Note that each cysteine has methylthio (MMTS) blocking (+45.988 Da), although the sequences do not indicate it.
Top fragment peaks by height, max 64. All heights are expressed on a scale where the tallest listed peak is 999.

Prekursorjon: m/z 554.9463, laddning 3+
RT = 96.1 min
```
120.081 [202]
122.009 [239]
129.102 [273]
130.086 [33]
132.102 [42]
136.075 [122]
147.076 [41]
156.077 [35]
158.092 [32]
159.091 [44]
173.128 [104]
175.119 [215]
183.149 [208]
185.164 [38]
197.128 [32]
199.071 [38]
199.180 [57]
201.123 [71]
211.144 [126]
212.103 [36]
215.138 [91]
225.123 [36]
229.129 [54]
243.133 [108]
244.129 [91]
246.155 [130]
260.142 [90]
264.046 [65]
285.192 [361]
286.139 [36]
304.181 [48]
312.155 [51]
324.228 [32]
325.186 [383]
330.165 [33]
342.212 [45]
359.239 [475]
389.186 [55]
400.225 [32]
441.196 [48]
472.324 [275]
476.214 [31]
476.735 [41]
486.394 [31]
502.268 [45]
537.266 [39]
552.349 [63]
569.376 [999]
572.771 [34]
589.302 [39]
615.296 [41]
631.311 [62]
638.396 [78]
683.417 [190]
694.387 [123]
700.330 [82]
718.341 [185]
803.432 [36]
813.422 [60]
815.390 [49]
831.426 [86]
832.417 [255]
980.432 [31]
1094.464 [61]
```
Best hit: MKELESICNPIIAR (prob. 90%)
Monoisotopic mass: 1661.8303 Da
Bonds covered: 12 of 13
Fragment matches: 175.119 -> y1, 246.155 -> y2, 359.239 -> y3, 472.324 -> y4, 569.376 -> y5, 285.192 -> y5++, 683.417 -> y6, 342.212 -> y6++, 832.417 -> y7, 260.142 -> b2, 389.186 -> b3, 502.268 -> b4, 631.311 -> b5, 718.341 -> b6, 831.426 -> b7, 1094.464 -> b9, 158.092 -> y1-NH3, 229.129 -> y2-NH3, 552.349 -> y5-NH3, 815.390 -> y7-NH3, 572.771 -> y10-NH3++, 700.330 -> b6-H2O, 813.422 -> b7-H2O, 803.432 -> a7, 173.128 -> int. SI-CO, 183.149 -> int. PI-CO, 201.123 -> int. SI, 211.144 -> int. PI, 212.103 -> int. NP, 215.138 -> int. EL-CO, 225.123 -> int. EL-H2O, 243.133 -> int. EL, 264.046 -> int. CN, 312.155 -> int. LES-H2O, 324.228 -> int. PII, 325.186 -> int. NPI, 330.165 -> int. LES

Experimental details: Source organism: Marchantia polymorpha. Digestion protease: trypsin. Instrument: Orbitrap Exploris 480; fragmentation: HCD.